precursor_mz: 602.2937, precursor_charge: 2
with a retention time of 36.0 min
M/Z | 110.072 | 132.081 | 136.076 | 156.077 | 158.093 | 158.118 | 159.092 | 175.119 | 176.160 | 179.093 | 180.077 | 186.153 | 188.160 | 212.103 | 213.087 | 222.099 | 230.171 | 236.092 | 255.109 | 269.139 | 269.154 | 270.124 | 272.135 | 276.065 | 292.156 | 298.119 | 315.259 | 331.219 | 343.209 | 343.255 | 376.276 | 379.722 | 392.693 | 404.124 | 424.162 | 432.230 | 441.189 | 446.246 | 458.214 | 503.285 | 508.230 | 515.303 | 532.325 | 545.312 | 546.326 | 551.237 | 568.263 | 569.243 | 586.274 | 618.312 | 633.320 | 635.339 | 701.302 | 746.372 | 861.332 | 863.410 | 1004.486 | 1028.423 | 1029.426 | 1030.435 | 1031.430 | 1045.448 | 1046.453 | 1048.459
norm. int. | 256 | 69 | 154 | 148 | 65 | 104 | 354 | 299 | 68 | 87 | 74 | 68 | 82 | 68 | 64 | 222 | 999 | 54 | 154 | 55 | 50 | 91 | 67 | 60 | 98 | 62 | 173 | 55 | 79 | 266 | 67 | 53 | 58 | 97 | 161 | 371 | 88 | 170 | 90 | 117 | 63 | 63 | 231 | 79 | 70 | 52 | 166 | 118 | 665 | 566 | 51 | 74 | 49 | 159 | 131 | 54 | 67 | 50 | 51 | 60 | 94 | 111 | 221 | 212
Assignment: [TMT6plex]-IC[Carbamidomethyl]DQWD[Dehydrated]R, probability 90%
Elemental formula: C49[13C]4H79N14[15N]O15S
Explained intensity: 50%
Cleavages seen: 6 of 6
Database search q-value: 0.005
Measured neutral mass: 1202.573 Da
Assignments:
- intact tag, 230.171
- y(4), 586.274
- b(3), 618.312
- Imm-W, 159.092
- y(1), 175.119
- b(1), 343.255
- a(1), 315.259
- y(4)-H2O, 568.263
- b(4), 746.372
- y(2)-NH3, 255.109
- y(6), 861.332
- y(4)-NH3, 569.243
- b(2), 503.285
- int(C[Carbamidomethyl]DQ), 404.124
- y(3), 458.214
- y(3)-NH3, 441.189
- y(2), 272.135
- y(1)-NH3, 158.093
- y(5), 701.302

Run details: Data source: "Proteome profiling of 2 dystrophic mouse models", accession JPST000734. Taxon: Mus musculus. Sample details: strain: C57BL/6 background; material: tibialis anterior muscle; health: mixed: healthy and Duchenne muscular dystrophy models; time: 80 weeks of age; multiplexed genotypes: wild type, mdx, mdx52 (3 mice each); fraction: IEF fraction 30. Protein digestion was performed with trypsin. Fragmentation was carried out by HCD, with Q Exactive as the instrument.